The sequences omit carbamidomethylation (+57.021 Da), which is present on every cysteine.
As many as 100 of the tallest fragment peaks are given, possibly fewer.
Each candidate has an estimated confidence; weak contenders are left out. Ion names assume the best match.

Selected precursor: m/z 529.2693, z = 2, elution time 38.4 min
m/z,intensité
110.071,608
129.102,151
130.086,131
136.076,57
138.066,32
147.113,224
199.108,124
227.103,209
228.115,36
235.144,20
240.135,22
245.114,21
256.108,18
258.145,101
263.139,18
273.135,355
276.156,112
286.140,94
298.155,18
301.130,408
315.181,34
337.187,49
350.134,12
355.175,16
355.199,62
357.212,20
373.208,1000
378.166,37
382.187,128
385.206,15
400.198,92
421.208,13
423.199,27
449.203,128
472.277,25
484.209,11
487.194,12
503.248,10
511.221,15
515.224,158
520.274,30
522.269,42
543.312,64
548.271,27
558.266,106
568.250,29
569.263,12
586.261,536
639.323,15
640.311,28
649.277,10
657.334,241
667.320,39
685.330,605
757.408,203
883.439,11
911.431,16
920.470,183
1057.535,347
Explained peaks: y1 = 147.113; y2 = 276.156; y3 = 373.208; y4 = 472.277; y5 = 543.312; y7 = 757.408; y8 = 920.470; b2 = 301.130; b3 = 400.198; b4 = 515.224; b5 = 586.261; b6 = 685.330; b8 = 911.431; y1-H2O = 129.102; y1-NH3 = 130.086; y2-H2O = 258.145; y3-H2O = 355.199; b3-H2O = 382.187; b5-H2O = 568.250; b6-H2O = 667.320; a2 = 273.135; a5 = 558.266; a6 = 657.334; precursor = 1057.535; int(PE-CO) = 199.108; int(PE) = 227.103; int(YV-CO) = 235.144; int(YV) = 263.139; int(VDA) = 286.140; int(YVD) = 378.166; int(VDAV) = 385.206; int(YVDA) = 449.203; imm(H) = 110.071; imm(Y) = 136.076
Peptide call: HYVDAVPEK (confidence 99%)
Monoisotopic mass: 1056.5240 Da | Error: +0.0 ppm | Bond coverage: 8 of 8 | Precursor neutral mass: 1056.524 Da

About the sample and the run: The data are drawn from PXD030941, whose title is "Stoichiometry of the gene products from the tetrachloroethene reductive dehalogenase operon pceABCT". The proteins underwent trypsin digestion. Analysis was carried out on Orbitrap Exploris 480.